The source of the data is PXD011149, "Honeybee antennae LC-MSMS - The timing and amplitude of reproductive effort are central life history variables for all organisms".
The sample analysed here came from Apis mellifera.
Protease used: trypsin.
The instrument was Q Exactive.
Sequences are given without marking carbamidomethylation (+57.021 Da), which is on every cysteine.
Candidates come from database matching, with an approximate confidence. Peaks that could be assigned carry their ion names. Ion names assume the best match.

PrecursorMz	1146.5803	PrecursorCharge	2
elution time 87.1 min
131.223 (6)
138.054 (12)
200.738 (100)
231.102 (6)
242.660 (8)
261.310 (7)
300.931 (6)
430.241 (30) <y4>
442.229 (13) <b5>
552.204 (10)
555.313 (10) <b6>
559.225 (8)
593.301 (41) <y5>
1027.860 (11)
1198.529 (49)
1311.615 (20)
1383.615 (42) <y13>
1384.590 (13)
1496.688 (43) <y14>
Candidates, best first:
* AALDAIQILGGNGYINDYPTGR (90%)
PTMs: none; Explained intensity: 41%; Bond coverage: 6 of 21; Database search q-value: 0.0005; From protein: Isovaleryl-CoA dehydrogenase, mitochondrial (LOC408288, A0A7M7GTY4); Residues: 370-391; Neutral mass: 2291.146 Da; Stretches of unproven order: A1-A5, Q7-I8, G10-D17, P19-R22